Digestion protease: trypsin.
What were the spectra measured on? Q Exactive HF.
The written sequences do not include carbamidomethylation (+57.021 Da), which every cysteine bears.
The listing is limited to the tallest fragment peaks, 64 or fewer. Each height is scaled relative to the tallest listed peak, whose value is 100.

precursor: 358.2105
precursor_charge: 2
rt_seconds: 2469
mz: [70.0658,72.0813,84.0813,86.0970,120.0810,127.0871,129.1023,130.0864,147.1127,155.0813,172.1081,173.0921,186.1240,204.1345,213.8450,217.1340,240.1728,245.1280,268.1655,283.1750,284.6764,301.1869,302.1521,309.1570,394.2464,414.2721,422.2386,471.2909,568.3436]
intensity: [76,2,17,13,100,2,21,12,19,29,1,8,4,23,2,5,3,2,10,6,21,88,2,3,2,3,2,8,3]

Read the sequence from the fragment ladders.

A precursor at m/z 358.2105 with charge 2+ means a neutral mass of 714.406 Da.

y series, C-terminal residue first, counted from water plus a proton (19.018):
y1 147.1127: +128.0949 = K
y2 204.1345: +57.0218 = G
y3 301.1869: +97.0524 = P
y4 414.2721: +113.0852 = L/I
y5 471.2909: +57.0188 = G
y6 568.3436: +97.0527 = P
From the final y ion to the full peptide (MH+): 147.07 = F

b series, N-terminal end first, starting from the mass of a proton (1.007):
b2 245.1280: +244.1207 = maybe F + P, or L/I + M; order not shown
b3 302.1521: +57.0241 = G

Peptide: FPGLPGK | calculated mass: 714.406 Da. Caveat: nothing in these steps tells L from I.

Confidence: 0.99
Peak annotations:
mz,ion
70.0658,imm. P
84.0813,imm. K-NH3
86.0970,imm. L/I
120.0810,imm. F
127.0871,internal-PG-CO
129.1023,y1-H2O
130.0864,y1-NH3
147.1127,y1
155.0813,internal-PG
186.1240,y2-H2O
204.1345,y2
217.1340,a2
245.1280,b2
268.1655,internal-PGL
283.1750,y3-H2O
284.6764,y6++
301.1869,y3
302.1521,b3
414.2721,y4
422.2386,internal-PGLPG
471.2909,y5
568.3436,y6